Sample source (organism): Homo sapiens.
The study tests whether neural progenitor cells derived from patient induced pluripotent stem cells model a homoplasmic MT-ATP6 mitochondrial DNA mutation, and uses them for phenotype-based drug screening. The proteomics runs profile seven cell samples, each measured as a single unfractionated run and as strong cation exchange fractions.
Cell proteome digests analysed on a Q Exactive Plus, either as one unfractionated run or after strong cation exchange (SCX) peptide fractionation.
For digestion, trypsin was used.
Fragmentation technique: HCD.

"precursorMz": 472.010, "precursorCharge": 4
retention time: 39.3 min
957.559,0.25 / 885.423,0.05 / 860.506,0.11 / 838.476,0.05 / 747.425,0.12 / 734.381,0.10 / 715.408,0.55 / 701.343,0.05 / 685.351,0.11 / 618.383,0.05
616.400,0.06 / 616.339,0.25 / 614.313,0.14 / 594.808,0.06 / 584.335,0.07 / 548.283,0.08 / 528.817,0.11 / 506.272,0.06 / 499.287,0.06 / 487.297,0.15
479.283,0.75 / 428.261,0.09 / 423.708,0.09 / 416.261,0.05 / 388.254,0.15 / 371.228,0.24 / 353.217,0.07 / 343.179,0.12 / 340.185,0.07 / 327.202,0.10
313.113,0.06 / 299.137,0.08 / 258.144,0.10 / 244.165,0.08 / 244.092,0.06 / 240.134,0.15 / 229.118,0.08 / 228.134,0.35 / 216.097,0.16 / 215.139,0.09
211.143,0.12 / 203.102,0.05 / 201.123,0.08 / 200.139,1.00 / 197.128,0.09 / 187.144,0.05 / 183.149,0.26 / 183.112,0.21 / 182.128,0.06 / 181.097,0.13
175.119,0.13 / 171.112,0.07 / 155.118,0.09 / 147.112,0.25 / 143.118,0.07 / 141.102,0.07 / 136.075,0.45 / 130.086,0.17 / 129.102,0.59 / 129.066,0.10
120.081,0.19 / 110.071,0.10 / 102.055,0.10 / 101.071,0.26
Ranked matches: {"KEIQDSQVPLEKETLK": "99%"}
Modified residues: none | Formula: C82H141N21O29 | Calculated mass: 1884.0204 Da | Intensity explained: 37% | Backbone bonds with an ion: 11 of 15 | Species: Homo sapiens | Precursor neutral mass: 1884.011 Da | Residues whose order the peaks leave open: K1-E2, K12-L15
Peak identities: 101.071 Q immonium; 102.055 E immonium; 129.102 y1-H2O; 130.086 y1-NH3; 147.112 y1; 240.134 b2-H2O; 258.144 b2; 340.185 int PLE; 353.217 b3-H2O; 371.228 b3; 479.283 y8²⁺; 499.287 b4; 528.817 y9²⁺; 584.335 y10-NH3²⁺; 614.313 b5; 618.383 y5; 701.343 b6; 747.425 y6; 860.506 y7; 957.559 y8